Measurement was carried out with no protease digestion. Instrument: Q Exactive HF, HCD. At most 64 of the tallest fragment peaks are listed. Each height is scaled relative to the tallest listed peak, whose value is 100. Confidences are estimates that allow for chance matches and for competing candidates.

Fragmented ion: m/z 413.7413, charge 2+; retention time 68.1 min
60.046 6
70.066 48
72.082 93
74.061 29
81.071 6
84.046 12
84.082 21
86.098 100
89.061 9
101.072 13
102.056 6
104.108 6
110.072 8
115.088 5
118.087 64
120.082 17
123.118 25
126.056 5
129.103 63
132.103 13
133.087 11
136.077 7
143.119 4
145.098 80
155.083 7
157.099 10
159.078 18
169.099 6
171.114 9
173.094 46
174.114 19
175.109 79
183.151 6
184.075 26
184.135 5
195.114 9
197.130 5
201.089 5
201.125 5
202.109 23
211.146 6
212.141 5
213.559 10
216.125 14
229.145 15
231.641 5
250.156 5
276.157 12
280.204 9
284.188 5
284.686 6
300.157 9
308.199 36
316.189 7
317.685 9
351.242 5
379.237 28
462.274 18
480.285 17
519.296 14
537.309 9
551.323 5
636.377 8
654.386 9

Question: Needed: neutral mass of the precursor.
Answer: By the relation M = (m/z − 1.00728) × 2, M is 825.468 Da.

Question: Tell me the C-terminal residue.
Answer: V = valine.

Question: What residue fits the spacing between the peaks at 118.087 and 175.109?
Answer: The gap comes to 57.022. The residue that fits is glycine (G), residue mass 57.021.

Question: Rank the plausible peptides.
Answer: TAPPIATGV
Certainty: almost certain
Alternatives: none found

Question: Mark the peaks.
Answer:
mz,ion
118.087,y1
175.109,y2
276.157,y3
654.386,y7
173.094,b2
480.285,b5
551.323,b6
157.099,y2-H2O
636.377,y7-H2O
155.083,b2-H2O
462.274,b5-H2O
74.061,a1
145.098,a2
159.078,TG internal
169.099,AP internal
183.151,PI-CO internal
195.114,PP internal
211.146,PI internal
308.199,PPI internal
379.237,APPI internal
537.309,PPIATG internal
70.066,immonium P
72.082,immonium V
86.098,immonium L/I